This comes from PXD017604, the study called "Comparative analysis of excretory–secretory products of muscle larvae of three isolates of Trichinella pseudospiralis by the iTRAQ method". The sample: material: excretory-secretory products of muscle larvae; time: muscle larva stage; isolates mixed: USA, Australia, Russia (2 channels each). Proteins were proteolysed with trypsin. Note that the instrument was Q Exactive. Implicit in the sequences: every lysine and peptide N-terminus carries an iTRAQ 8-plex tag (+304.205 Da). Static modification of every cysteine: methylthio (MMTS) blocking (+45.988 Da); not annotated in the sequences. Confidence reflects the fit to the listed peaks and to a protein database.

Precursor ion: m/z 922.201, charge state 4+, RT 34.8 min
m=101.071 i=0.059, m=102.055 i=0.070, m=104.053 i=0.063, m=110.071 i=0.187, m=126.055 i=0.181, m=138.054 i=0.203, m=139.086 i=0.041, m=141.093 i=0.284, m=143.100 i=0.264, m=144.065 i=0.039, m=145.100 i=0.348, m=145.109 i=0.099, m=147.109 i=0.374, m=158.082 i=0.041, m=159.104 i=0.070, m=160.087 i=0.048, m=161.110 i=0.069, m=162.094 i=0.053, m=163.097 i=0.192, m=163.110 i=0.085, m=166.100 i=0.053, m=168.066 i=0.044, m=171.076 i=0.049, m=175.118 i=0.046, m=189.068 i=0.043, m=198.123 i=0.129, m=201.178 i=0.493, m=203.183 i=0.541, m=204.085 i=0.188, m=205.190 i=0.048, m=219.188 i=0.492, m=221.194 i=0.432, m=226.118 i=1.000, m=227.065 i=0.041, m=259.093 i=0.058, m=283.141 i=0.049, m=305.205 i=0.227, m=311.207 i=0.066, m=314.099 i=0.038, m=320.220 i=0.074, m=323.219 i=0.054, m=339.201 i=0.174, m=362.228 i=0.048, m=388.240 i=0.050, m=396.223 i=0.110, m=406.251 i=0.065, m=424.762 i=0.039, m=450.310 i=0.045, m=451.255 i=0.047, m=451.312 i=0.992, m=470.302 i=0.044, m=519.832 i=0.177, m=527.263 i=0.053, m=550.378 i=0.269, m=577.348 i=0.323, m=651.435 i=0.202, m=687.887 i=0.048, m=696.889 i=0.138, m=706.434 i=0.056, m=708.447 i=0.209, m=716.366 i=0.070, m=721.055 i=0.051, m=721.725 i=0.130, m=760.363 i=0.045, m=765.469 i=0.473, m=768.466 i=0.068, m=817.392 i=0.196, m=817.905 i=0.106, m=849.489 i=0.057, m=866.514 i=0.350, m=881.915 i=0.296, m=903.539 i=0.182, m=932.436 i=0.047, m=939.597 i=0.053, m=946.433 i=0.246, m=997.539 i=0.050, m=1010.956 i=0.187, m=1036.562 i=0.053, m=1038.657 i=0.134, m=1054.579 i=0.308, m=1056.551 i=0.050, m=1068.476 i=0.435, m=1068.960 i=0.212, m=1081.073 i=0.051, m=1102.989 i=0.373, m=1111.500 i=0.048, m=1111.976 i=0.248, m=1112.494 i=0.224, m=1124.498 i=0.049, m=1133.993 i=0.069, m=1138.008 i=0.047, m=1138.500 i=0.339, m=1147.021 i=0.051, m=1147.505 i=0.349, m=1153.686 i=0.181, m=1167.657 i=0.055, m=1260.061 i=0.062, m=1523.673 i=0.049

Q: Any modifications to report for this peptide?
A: Yes. Reportable: deamidation on N5.

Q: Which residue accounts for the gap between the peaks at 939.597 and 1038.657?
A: The residue matching the gap of 99.060 is valine (V), residue mass 99.068.

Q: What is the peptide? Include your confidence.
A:
1. TTKVN[Deamidated]CESDEEEDSAPQIGMTGGTVK (confidence 99%)

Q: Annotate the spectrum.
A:
mz,ion
101.071,Q immonium
102.055,E immonium
104.053,M immonium
189.068,int GM
198.123,int PQ-CO
226.118,int PQ
339.201,int PQI
406.251,b1
424.762,y6-H2O++
451.312,y1
470.302,b3++
519.832,b4++
550.378,y2
577.348,b5++
651.435,y3
687.887,y11-H2O++
696.889,y11++
708.447,y4
716.366,b7++
765.469,y5
817.392,b9++
849.489,y6-NH3
866.514,y6
881.915,b10++
939.597,b3
946.433,b11++
997.539,y7
1010.956,b12++
1036.562,y8-H2O
1038.657,b4
1054.579,y8
1068.476,b13++
1102.989,b14-H2O++
1111.976,b14++
1138.500,b15-H2O++
1147.505,b15++
1153.686,b5
1167.657,y9
1260.061,b17++

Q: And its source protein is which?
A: Uncharacterized protein (T4B_3451, A0A0V1IHH8), residues 141 to 166 (not unique: other genes encoding it, 1).

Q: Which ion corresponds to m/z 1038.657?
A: Identity of m/z 1038.657: b4 - the first 4 residues (TTKV), charge 1+.

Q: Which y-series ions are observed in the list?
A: y1, y2, y3, y4, y5, y6, y7, y8, y9 and y11.